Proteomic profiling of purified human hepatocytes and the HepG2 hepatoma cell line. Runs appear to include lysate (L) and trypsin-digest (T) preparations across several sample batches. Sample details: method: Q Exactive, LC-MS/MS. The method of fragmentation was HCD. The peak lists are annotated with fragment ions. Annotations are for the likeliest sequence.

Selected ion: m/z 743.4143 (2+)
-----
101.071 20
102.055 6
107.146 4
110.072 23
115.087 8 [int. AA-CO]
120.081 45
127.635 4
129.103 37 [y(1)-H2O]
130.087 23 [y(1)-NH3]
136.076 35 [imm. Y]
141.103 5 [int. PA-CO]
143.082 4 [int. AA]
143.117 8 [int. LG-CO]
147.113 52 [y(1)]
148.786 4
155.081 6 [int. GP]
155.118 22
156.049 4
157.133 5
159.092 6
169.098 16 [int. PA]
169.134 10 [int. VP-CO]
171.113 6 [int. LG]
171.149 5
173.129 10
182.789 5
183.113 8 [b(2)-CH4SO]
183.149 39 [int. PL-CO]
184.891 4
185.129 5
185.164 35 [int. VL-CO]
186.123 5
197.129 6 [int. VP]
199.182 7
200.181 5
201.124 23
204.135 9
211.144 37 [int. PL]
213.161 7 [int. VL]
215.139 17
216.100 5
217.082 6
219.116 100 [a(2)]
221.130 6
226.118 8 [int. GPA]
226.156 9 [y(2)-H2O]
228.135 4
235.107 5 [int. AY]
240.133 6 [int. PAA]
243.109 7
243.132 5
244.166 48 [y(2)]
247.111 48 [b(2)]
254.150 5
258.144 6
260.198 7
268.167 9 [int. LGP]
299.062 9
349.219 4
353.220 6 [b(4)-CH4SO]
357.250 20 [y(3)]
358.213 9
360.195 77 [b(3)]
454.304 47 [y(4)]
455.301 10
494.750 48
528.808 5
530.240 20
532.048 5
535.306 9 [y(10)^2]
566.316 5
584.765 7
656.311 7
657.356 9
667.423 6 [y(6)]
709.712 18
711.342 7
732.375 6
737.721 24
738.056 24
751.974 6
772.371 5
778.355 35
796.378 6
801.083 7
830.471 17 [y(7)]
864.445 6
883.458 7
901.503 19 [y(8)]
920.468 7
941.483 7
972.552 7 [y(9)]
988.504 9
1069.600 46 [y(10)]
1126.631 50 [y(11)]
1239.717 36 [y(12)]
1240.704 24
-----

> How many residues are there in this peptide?
14 residues in total.

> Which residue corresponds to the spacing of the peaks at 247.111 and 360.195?
The interval measures 113.084 and matches leucine or isoleucine (L/I), residue mass 113.084.

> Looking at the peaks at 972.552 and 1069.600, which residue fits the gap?
Gap 97.048: proline (P), residue mass 97.053.

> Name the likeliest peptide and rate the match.
1. M[Oxidation]VLGPAAYNVPLPK (secure)

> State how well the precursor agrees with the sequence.
The deviation from the calculated m/z of 743.4103 is +5.3 ppm.

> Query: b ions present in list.
b2 and b3.

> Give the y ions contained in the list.
y1, y2, y3, y4, y6, y7, y8, y9, y10, y11 and y12.

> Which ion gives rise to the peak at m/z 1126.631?
m/z 1126.631 = y(11); the last 11 residues (GPAAYNVPLPK), charge 1+.